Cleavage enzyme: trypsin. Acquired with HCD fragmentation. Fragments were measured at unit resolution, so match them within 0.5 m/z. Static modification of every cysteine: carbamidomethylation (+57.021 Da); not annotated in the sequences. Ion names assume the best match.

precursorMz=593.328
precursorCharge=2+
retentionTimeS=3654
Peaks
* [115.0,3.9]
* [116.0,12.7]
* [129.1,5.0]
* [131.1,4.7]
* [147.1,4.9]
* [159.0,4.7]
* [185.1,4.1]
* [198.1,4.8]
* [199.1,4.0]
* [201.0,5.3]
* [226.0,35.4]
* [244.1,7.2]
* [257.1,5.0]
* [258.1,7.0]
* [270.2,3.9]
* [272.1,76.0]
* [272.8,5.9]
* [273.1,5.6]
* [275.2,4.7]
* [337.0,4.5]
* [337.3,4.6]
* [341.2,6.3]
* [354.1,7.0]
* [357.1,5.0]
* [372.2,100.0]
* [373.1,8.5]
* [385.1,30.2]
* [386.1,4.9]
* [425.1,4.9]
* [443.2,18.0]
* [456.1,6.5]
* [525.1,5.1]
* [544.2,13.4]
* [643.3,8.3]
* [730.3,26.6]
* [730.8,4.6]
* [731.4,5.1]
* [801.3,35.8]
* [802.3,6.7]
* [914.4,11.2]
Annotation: y1 = 147.1; y2 = 275.2; y3 = 372.2; y4 = 443.2; y5 = 544.2; y5++ = 272.8; y6 = 643.3; y7 = 730.3; y8 = 801.3; y9 = 914.4; b1 = 159.0; b2 = 272.1; b3 = 385.1; b4 = 456.1; y1-H2O = 129.1; y2-H2O = 257.1; y2-NH3 = 258.1; y3-H2O = 354.1; y4-H2O = 425.1; b5-H2O = 525.1; a1 = 131.1; a2 = 244.1; a3 = 357.1; y3 13C = 373.1; b3 13C = 386.1; y8 13C = 802.3
Rank 1: (carb)-DLLASVTAPQK - 85%
Mods: carbamylation on the N-terminus | Calculated monoisotopic mass: 1184.6401 Da | Explained intensity: 80% | Bond coverage: 10 of 10 | Neutral mass: 1184.641 Da | Residues whose order the peaks leave open: none